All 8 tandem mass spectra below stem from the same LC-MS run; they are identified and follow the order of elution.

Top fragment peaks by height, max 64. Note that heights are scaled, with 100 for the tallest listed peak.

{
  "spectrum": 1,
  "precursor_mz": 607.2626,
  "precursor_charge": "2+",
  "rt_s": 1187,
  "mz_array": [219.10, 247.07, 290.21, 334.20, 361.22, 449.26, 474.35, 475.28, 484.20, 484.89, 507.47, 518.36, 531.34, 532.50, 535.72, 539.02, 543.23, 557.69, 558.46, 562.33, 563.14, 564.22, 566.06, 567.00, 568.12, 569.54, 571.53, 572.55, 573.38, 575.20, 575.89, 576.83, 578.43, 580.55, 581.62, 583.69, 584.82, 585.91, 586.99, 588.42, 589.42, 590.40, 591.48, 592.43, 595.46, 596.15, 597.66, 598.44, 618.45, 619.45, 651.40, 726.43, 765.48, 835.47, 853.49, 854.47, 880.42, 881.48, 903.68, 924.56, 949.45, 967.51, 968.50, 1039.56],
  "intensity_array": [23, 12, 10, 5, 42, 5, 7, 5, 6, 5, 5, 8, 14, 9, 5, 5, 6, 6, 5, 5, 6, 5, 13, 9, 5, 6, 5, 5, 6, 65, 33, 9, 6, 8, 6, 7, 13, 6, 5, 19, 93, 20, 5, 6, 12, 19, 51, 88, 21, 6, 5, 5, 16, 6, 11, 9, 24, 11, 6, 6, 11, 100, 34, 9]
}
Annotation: 290.21 y2 +DR, 361.22 y3 +A, 474.35 y4 +I, 531.34 y5 +G, 618.45 y6 +S, 765.48 y7 +M(ox), 880.42 y8 +D, 967.51 y9 +S, 247.07 b2 +M(ox)V, 334.20 b3 +S, 449.26 b4 +D, 596.15 b5 +M(ox), 853.49 b8 +SGI, 924.56 b9 +A, 1039.56 b10 +D, 949.45 y9-H2O, 835.47 b8-H2O, 219.10 a2, 598.44 prec-H2O²⁺, 619.45 y6 iso1, 881.48 y8 iso1, 968.50 y9 iso1
Putative peptide: M(ox)VSDM(ox)SGIADR [99%]
Mods: oxidation on M1 and oxidation on M5
Elemental formula: C46H80N14O20S2
Error: -0.7 ppm
Neutral mass: 1212.511 Da

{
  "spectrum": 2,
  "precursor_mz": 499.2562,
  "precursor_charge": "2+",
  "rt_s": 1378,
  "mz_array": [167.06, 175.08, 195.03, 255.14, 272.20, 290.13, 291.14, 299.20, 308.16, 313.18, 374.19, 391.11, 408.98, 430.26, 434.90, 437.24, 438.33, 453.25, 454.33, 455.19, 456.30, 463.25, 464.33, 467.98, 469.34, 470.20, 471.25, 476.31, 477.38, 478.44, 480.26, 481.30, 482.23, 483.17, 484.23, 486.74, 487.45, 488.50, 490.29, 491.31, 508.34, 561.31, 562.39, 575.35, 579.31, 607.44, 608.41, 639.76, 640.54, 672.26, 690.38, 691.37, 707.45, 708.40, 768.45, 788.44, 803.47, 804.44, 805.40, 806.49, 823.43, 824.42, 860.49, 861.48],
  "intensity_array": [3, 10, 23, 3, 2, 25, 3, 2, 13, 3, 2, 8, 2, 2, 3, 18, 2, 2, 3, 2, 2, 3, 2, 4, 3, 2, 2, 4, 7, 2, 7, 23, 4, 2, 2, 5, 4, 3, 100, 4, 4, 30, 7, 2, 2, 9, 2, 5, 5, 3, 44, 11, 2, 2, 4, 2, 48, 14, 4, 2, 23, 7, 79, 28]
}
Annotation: 175.08 y1 +R, 391.11 y3 +TD, 561.31 y5 +AV, 690.38 y6 +E, 803.47 y7 +L, 860.49 y8 +G, 195.03 b2 +HG, 308.16 b3 +L, 437.24 b4 +E, 508.34 b5 +A, 607.44 b6 +V, 708.40 b7 +T, 823.43 b8 +D, 374.19 y3-NH3, 672.26 y6-H2O, 167.06 a2, 480.26 a5, 290.13 y2 or b3-H2O, 438.33 b4 iso1, 562.39 y5 iso1, 608.41 b6 iso1, 691.37 y6 iso1, 804.44 y7 iso1, 824.42 b8 iso1, 861.48 y8 iso1
Putative peptide: HGLEAVTDR [99%]
Mods: none
Elemental formula: C41H68N14O15
Error: -1.0 ppm
Neutral mass: 996.498 Da

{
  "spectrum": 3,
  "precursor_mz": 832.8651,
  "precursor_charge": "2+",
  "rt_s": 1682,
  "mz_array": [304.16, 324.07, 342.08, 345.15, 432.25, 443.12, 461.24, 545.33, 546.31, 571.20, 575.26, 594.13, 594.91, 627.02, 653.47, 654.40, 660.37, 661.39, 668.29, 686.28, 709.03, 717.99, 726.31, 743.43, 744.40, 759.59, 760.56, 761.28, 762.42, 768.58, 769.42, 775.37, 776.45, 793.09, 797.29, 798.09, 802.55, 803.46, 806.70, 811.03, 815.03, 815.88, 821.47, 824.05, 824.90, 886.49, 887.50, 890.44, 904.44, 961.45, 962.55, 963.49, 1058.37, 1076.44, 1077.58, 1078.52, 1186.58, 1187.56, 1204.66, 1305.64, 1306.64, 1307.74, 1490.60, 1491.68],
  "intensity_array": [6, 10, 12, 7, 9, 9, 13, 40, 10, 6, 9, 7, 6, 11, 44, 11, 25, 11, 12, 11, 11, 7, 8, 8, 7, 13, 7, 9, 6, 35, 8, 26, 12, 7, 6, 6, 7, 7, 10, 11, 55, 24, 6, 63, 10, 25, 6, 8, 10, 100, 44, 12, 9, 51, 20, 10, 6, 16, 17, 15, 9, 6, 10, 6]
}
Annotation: 304.16 y2 +ER, 432.25 y3 +K, 545.33 y4 +L, 660.37 y5 +D, 775.37 y6 +D, 904.44 y7 +E, 961.45 y8 +G, 1076.44 y9 +D, 1204.66 y10 +Q, 1305.64 y11 +T, 653.47 y11²⁺, 717.99 y12²⁺ +E, 768.58 y13²⁺ +T, 461.24 b4, 761.28 b7 +QDG, 890.44 b8 +E, 1490.60 b13, 886.49 y7-H2O, 1186.58 y10-H2O, 1187.56 y10-NH3, 709.03 y12-H2O²⁺, 342.08 b3-H2O, 443.12 b4-H2O, 571.20 b5-H2O, 686.28 b6-H2O, 824.05 prec-H2O²⁺, 546.31 y4 iso1, 661.39 y5 iso1, 762.42 b7 iso1, 776.45 y6 iso1, 962.55 y8 iso1, 1077.58 y9 iso1, 1306.64 y11 iso1, 1491.68 b13 iso1
Putative peptide: (ac)-STETQDGEDDLKER [99%]
Mods: acetylation on the N-terminus
Elemental formula: C65H105N19O32
Error: -1.0 ppm
Neutral mass: 1663.716 Da

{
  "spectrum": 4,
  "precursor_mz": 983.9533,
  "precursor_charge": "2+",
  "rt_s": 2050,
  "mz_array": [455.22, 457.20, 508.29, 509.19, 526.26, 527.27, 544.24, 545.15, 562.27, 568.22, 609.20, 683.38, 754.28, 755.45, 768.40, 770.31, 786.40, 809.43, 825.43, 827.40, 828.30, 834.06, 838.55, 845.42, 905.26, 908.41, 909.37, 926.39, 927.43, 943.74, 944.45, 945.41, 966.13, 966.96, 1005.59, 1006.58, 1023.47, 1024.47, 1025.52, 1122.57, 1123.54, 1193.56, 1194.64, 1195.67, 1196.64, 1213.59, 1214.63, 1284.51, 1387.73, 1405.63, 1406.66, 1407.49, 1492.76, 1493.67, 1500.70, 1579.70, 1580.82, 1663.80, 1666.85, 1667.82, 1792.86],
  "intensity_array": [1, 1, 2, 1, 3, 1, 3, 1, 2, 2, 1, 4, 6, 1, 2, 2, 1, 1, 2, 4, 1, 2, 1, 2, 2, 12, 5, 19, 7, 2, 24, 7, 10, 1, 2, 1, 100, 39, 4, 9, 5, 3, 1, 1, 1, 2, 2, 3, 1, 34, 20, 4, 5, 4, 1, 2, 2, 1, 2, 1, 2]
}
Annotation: 568.22 y4, 683.38 y5 +D, 754.28 y6 +A, 825.43 y7 +A, 926.39 y8 +T, 1023.47 y9 +P, 1122.57 y10 +V, 1193.56 y11 +A, 1405.63 y13 +PD, 1492.76 y14 +S, 1579.70 y15 +S, 944.45 b11, 1213.59 b14 +PTA, 1284.51 b15 +A, 1500.70 b17 +DT, 908.41 y8-H2O, 1005.59 y9-H2O, 544.24 b7-H2O, 827.40 b10-H2O, 545.15 b7-H2O iso1, 755.45 y6 iso1, 828.30 b10-H2O iso1, 945.41 b11 iso1, 1006.58 y9-H2O iso1, 1024.47 y9 iso1, 1123.54 y10 iso1, 1194.64 y11 iso1, 1406.66 y13 iso1, 1493.67 y14 iso1, 1580.82 y15 iso1
Putative peptide: SAAASSSPDAVPTAADTYER [99%]
Mods: none
Elemental formula: C81H127N23O34
Error: +0.2 ppm
Neutral mass: 1965.892 Da

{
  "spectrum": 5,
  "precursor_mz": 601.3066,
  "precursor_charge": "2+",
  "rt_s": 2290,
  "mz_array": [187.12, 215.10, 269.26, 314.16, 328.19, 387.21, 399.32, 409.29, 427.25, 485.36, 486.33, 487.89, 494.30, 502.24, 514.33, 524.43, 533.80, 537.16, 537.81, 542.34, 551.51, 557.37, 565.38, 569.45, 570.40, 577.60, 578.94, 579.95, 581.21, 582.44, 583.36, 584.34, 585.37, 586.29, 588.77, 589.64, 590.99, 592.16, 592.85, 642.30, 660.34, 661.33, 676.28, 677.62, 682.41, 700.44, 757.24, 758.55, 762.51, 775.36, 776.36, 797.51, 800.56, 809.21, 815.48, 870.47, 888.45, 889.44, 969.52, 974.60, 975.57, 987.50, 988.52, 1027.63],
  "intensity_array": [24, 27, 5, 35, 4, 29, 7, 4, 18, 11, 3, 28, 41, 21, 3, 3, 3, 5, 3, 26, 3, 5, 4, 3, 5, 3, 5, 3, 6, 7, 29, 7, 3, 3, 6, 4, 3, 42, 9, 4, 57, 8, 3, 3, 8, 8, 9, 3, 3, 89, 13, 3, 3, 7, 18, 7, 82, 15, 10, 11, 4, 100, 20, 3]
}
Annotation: 387.21 y3 +PDR, 502.24 y4 +D, 660.34 y6 +GT, 775.36 y7 +D, 888.45 y8 +L, 987.50 y9 +V, 494.30 y9²⁺, 215.10 b2 +TI, 314.16 b3 +V, 427.25 b4 +L, 542.34 b5 +D, 700.44 b7 +GT, 815.48 b8 +D, 1027.63 b10 +PD, 586.29 y5-NH3, 642.30 y6-H2O, 757.24 y7-H2O, 870.47 y8-H2O, 969.52 y9-H2O, 409.29 b4-H2O, 524.43 b5-H2O, 682.41 b7-H2O, 797.51 b8-H2O, 187.12 a2, 399.32 a4, 514.33 a5, 485.36 y9-H2O²⁺ or y4-NH3, 592.16 prec-H2O²⁺, 661.33 y6 iso1, 776.36 y7 iso1, 889.44 y8 iso1, 988.52 y9 iso1
Putative peptide: TIVLDGTDPDR [99%]
Mods: none
Elemental formula: C50H84N14O20
Error: +0.0 ppm
Neutral mass: 1200.599 Da

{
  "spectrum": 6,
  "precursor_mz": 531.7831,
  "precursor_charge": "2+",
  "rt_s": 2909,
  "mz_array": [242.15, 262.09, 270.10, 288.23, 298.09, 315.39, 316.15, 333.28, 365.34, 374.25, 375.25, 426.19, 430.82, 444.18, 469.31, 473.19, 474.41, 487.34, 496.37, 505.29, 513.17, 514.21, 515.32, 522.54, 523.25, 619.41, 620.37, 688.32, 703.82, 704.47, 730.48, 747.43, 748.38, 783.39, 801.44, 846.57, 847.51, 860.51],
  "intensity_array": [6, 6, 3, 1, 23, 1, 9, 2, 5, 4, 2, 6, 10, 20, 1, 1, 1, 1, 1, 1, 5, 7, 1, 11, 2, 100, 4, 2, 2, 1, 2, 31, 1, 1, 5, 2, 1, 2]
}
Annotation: 262.09 y2 +SR, 619.41 y5 +PFL, 747.43 y6 +Q, 374.25 y6²⁺, 430.82 y7²⁺ +I, 316.15 b3 +DSI, 444.18 b4 +Q, 801.44 b7 +PFL, 365.34 y6-H2O²⁺, 298.09 b3-H2O, 426.19 b4-H2O, 620.37 y5 iso1, 748.38 y6 iso1
Putative peptide: DSIQPFLSR [99%]
Mods: none
Elemental formula: C47H75N13O15
Error: +1.0 ppm
Neutral mass: 1061.552 Da

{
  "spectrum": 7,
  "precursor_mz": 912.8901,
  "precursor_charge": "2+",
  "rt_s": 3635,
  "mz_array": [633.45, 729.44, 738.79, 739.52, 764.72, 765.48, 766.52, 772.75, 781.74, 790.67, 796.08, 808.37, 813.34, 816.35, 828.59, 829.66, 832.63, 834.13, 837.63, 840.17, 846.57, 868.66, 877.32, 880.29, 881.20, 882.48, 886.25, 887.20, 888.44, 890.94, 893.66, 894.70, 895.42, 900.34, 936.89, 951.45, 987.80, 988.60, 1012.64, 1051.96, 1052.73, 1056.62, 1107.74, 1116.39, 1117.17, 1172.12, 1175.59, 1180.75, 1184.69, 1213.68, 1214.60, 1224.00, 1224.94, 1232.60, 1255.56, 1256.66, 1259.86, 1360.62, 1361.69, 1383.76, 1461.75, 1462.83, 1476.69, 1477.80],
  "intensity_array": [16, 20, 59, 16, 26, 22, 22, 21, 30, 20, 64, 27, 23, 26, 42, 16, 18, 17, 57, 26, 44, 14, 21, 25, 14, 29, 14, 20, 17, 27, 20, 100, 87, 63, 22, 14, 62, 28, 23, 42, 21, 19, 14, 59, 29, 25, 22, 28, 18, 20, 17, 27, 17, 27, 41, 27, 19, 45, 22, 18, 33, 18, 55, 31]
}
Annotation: 1012.64 y8, 1175.59 y9 +Y, 1232.60 y10 +G, 1476.69 y12 +PF, 738.79 y12²⁺, 796.08 y13²⁺ +N, 813.34 b7, 1213.68 b10 +DRE, 1360.62 b11 +F, 1461.75 b12 +T, 846.57 b14²⁺ +TE, 633.45 b6-NH3, 1214.60 b10 iso1, 1361.69 b11 iso1, 1462.83 b12 iso1, 1477.80 y12 iso1
Putative peptide: AYNPFGYDREFTTED [99%]
Mods: none
Elemental formula: C82H109N19O29
Error: +1.0 ppm
Neutral mass: 1823.766 Da

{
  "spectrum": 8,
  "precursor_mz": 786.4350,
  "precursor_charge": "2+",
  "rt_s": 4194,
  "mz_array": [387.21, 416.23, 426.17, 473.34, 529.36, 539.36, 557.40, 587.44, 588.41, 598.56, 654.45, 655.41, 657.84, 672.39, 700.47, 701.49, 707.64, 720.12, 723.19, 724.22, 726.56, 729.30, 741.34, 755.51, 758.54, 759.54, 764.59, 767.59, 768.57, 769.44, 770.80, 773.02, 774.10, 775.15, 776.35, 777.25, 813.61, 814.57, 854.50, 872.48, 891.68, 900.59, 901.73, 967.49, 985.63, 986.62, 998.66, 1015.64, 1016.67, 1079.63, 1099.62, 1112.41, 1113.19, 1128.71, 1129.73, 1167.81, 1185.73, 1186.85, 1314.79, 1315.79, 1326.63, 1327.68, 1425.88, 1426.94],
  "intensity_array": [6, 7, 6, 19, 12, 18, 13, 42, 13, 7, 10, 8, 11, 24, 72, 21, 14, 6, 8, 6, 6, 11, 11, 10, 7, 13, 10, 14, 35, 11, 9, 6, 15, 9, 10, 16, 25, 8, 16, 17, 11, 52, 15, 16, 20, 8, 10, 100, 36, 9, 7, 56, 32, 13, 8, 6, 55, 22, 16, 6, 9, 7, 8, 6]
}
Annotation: 473.34 y5, 587.44 y6 +N, 700.47 y7 +L, 813.61 y8 +I, 900.59 y9 +S, 1015.64 y10 +D, 1128.71 y11 +L, 1185.73 y12 +G, 1314.79 y13 +E, 657.84 y13²⁺, 707.64 y14²⁺ +V, 387.21 b4, 557.40 b6 +GL, 672.39 b7 +D, 759.54 b8 +S, 872.48 b9 +I, 985.63 b10 +L, 1099.62 b11 +N, 1326.63 b14 +GGI, 1425.88 b15 +V, 1167.81 y12-H2O, 426.17 b5-H2O, 539.36 b6-H2O, 654.45 b7-H2O, 741.34 b8-H2O, 854.50 b9-H2O, 967.49 b10-H2O, 529.36 a6, 588.41 y6 iso1, 701.49 y7 iso1, 814.57 y8 iso1, 901.73 y9 iso1, 986.62 b10 iso1, 1016.67 y10 iso1, 1129.73 y11 iso1, 1186.85 y12 iso1, 1315.79 y13 iso1, 1327.68 b14 iso1, 1426.94 b15 iso1
Putative peptide: TGVEGLDSILNGGIVK [99%]
Mods: none
Elemental formula: C68H118N18O24
Error: -0.8 ppm
Neutral mass: 1570.855 Da

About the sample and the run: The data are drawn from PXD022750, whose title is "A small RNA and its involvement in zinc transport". Organism(s): Haloferax volcanii. The sample: strain: H66; genotype: wild type; material: cells; extract: cytosolic fraction; medium: Hv-Ca medium with uracil; time: exponential phase (OD650 0.6-0.74). The digesting enzyme was trypsin. Precursors were fragmented using CID; instrument: LTQ Orbitrap Velos. Fragments were measured at unit resolution, so match them within 0.5 m/z.